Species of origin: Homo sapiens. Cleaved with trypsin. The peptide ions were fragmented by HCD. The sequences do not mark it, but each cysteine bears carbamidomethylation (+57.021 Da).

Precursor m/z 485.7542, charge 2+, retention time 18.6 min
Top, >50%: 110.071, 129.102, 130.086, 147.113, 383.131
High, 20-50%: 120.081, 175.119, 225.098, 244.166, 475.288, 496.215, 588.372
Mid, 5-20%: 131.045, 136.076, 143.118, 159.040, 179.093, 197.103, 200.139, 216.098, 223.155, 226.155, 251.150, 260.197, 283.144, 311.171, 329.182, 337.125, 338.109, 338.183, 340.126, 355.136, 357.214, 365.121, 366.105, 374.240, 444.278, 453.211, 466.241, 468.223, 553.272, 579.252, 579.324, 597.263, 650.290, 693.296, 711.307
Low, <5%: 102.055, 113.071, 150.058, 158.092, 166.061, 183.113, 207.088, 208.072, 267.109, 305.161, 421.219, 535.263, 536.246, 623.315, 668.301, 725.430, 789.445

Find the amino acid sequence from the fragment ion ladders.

Taking the precursor at m/z 485.7542 with its charge of 2+, we get a neutral mass of 969.494 Da.

Stepping through the y ions from the C-terminus, beginning from water plus a proton (19.018):
y1 147.113: +128.095 = K
y2 260.197: +113.084 = L/I
y3 374.240: +114.043 = N
y4 475.288: +101.048 = T
y5 588.372: +113.084 = L/I
y6 725.430: +137.058 = H
Step from the last y ion to MH+: 245.07 = tentatively M + N, order unknown

Here is the b series, read from the N-terminus and starting from a proton (1.007):
b1 159.040: +158.033 = D with the terminal +43.01
b3 383.131: +224.091 = tentatively H + S, order unknown
b4 496.215: +113.084 = L/I
b5 597.263: +101.048 = T
b6 711.307: +114.044 = N
Whole peptide (MH+, less water) minus the last b ion: 241.18 = tentatively K + L/I, order unknown

Between the cleavages of b 159.040 and y 725.430, by the precursor mass: 87.04 = S

[+43.0058]-DSHITNLK matches; calculated mass 969.488 Da. The masses do not tell L from I, so that choice is not read from the ladders.

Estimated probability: 99%
Matched peaks: y1+ +K at 147.11, y2+ +L at 260.20, y3+ +N at 374.24, y4+ +T at 475.29, y5+ +I at 588.37, y6+ +H at 725.43, b1+ +[+43.0058]-D at 159.04, b3+ +SH at 383.13, b4+ +I at 496.22, b5+ +T at 597.26, b6+ +N at 711.31, y1-H2O+ at 129.10, y1-NH3+ at 130.09, y3-NH3+ at 357.21, b3-H2O+ at 365.12, b5-H2O+ at 579.25, b6-H2O+ at 693.30, a1+ at 131.05, a3+ at 355.14, a4+ at 468.22, internal-SH-CO at 197.10, internal-SH-H2O at 207.09, internal-TN at 216.10, internal-HI-CO at 223.16, internal-SH at 225.10, internal-HI at 251.15, internal-ITN-H2O at 311.17, internal-ITN at 329.18, internal-SHI at 338.18, internal-HITN at 466.24, imm. H at 110.07